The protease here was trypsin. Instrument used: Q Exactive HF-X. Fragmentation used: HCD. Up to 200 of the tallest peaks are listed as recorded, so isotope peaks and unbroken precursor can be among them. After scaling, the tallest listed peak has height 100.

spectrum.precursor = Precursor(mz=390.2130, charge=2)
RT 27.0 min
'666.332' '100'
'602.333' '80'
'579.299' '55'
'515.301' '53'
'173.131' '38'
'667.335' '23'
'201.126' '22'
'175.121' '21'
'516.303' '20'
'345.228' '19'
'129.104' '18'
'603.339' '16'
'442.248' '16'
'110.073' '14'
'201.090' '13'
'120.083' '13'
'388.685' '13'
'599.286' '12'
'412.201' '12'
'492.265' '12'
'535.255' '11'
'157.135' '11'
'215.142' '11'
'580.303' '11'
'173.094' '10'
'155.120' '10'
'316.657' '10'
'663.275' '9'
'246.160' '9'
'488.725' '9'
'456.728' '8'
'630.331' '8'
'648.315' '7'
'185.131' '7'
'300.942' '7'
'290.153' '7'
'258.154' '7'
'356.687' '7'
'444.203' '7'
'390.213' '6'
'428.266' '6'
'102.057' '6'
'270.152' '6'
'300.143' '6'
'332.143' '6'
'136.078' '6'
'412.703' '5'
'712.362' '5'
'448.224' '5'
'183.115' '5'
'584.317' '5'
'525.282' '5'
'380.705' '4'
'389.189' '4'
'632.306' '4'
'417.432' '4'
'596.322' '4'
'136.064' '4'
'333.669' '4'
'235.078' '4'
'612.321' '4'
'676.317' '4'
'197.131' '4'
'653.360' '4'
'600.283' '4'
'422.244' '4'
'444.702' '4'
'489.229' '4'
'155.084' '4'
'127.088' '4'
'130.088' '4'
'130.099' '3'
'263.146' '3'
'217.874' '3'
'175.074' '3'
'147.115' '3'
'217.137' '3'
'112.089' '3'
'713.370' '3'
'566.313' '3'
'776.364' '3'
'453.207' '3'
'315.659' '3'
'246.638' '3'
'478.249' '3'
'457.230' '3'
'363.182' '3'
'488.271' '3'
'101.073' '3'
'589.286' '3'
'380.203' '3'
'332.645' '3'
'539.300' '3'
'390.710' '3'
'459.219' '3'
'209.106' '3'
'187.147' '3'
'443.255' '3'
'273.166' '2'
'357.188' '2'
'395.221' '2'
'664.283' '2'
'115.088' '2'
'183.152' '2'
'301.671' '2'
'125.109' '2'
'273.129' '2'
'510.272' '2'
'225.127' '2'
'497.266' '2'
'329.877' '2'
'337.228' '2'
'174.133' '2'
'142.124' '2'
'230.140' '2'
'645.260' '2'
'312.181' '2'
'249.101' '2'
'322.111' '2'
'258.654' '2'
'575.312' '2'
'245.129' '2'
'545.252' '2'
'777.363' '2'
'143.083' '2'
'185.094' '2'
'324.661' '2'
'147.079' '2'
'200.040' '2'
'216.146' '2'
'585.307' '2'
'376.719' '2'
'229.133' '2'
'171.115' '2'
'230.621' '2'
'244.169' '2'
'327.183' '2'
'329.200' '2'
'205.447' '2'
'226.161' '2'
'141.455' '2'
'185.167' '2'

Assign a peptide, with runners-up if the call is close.
ISSM[Oxidation]VAR
Confidence in the match: 0.99

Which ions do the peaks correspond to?
y1 (175.121), y2 (246.160), y3 (345.228), y4 (492.265), y4 2+ (246.638), y5 (579.299), y5 2+ (290.153), y6 (666.332), y6 2+ (333.669), b2 (201.126), y2-NH3 (229.133), y4-CH4SO (428.266), y5-CH4SO (515.301), y5-CH4SO 2+ (258.154), y6-CH4SO (602.333), y6-H2O (648.315), y6-CH4SO 2+ (301.671), y6-H2O 2+ (324.661), b2-H2O (183.115), a2 (173.131), precursor 2+ (390.213), int SSM[Oxidation] (322.111), immonium R-NH3 (112.089), a2 M+1 (174.133), y5-CH4SO 2+ M+1 (258.654), y5-CH4SO M+1 (516.303), y5 M+1 (580.303), y6-CH4SO M+1 (603.339), y6 M+1 (667.335)

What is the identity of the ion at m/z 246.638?
The annotation at m/z 246.638 is y4 2+, which stands for the last 4 residues (MVAR), charge 2+.